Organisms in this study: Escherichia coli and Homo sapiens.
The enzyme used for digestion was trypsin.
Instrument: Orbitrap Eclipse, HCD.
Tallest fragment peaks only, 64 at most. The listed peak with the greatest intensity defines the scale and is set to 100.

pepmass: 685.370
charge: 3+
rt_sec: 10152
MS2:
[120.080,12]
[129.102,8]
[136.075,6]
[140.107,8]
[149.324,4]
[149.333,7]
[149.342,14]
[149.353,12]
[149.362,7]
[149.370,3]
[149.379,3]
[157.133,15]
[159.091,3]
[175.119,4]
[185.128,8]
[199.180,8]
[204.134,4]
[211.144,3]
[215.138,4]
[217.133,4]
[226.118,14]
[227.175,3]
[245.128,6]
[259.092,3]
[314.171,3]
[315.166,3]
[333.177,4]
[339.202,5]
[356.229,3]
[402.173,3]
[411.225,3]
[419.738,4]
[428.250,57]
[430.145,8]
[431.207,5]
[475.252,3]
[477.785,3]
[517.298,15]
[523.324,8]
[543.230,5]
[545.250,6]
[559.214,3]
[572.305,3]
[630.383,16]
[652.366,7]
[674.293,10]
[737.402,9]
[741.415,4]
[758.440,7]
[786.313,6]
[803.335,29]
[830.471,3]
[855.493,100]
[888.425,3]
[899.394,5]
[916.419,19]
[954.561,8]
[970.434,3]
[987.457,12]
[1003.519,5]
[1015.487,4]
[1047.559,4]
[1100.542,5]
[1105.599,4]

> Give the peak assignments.
ion	m/z
y2 +GK	204.134
y3 +E	333.177
y4 +K[Propionyl]	517.298
y5 +I	630.383
y6 +Q	758.440
y7 +P	855.493
y7++	428.250
y8 +V	954.561
y8++	477.785
b2 +AL	185.128
b8	987.457
b9 +I	1100.542
y1-H2O	129.102
y3-H2O	315.166
y6-NH3	741.415
y7-NH3++	419.738
b8-NH3	970.434
a2	157.133
internal LP	211.144
internal PF-CO	217.133
internal PQ	226.118
internal PF	245.128
internal EE	259.092
internal K[Propionyl]E	314.171
internal PQI	339.202
internal PFW	431.207
internal PQIK[Propionyl]	523.324
internal PFWN	545.250
internal WNEE	559.214
internal PQIK[Propionyl]E	652.366
internal PFWNE	674.293
internal PFWNEE	803.335
imm. F	120.080
imm. W	159.091

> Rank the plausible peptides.
ALPFWNEEIVPQIK[Propionyl]EGK (confidence 90%)

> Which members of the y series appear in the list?
y2, y3, y4, y5, y6, y7 and y8.

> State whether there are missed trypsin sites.
There are none.